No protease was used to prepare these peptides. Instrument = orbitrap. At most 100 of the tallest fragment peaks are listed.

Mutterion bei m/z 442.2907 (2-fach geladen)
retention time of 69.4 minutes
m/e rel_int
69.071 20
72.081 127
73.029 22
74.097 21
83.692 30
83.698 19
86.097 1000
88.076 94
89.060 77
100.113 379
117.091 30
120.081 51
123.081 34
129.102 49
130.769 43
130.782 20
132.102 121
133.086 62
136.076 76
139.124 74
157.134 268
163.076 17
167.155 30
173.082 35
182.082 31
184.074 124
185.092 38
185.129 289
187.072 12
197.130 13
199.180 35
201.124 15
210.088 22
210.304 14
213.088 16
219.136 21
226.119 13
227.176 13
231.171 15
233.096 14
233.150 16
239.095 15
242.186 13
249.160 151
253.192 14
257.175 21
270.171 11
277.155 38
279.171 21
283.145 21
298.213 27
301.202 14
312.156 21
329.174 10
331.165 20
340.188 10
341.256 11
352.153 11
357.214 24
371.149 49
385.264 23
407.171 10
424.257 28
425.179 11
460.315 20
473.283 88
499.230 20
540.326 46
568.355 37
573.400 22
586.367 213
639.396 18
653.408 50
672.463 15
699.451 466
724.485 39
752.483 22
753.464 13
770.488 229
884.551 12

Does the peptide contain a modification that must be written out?
None.

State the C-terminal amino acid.
That is leucine or isoleucine (L/I).

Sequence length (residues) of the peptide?
A total of 8 residues.

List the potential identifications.
IALLRNAL - confident

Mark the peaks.
86.097: imm L/I; 132.102: y1; 157.134: a2; 185.129: b2; 199.180: internal LL-28; 227.176: internal LL; 298.213: b3; 473.283: y4; 586.367: y5; 699.451: y6; 724.485: a7; 752.483: b7; 753.464: y7-17; 770.488: y7